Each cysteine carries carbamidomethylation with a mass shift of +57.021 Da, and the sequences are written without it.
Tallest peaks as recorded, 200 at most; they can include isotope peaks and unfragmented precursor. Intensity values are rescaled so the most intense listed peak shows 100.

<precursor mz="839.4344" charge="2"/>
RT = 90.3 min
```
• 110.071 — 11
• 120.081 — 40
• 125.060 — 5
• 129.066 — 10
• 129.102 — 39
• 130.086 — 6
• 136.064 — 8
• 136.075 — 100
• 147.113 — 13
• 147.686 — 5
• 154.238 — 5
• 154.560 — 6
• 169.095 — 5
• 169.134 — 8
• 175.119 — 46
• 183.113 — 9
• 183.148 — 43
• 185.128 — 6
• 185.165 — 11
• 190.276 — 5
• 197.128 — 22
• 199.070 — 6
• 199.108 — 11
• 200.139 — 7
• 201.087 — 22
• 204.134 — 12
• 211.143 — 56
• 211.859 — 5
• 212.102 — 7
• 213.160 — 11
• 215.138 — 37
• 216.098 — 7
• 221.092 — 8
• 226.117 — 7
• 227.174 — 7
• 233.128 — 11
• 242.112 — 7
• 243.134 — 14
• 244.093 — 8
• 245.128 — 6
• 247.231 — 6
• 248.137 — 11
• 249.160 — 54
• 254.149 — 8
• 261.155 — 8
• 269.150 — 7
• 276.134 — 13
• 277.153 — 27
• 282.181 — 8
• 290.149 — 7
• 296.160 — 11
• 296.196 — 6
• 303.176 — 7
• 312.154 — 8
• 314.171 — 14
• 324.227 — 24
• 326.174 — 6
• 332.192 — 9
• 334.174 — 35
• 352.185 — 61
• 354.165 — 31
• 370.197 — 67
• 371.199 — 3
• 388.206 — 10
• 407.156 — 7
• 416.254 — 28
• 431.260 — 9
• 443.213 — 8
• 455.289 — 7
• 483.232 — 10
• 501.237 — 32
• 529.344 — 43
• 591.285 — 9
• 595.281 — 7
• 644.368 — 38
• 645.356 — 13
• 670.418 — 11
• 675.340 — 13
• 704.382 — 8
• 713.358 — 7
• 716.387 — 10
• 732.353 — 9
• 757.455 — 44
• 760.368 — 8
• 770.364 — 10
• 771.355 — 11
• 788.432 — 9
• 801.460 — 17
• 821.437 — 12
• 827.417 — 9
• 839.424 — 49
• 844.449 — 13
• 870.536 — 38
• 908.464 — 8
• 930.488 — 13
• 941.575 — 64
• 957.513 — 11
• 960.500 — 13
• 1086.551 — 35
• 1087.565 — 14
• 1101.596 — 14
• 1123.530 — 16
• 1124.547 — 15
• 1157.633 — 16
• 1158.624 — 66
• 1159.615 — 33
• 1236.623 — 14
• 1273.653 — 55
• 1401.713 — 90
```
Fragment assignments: 136.075 Imm-Y, 1401.713 y13, 1158.624 y10, 941.575 y8, 1273.653 y11, 249.160 a2, 175.119 y1, 757.455 y6, 529.344 y4, 644.368 y5, 870.536 y7, 334.174 b3, 416.254 y3, 277.153 b2, 1101.596 y9, 244.093 internal GAD, 407.156 internal YGAD, 303.176 y2
Proposed peptide: LYGADGCALIDLLQR (99%)
Mods: only the fixed ones
Molecular formula: C73H120N20O23S
Bonds covered: 13 of 14
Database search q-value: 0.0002
Residues the ladder does not order: L1-Y2

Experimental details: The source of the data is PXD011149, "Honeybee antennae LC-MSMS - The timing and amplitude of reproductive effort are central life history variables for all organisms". The sample is from Apis mellifera. Proteolysis: trypsin. The mass spectrometer used for acquisition was Q Exactive.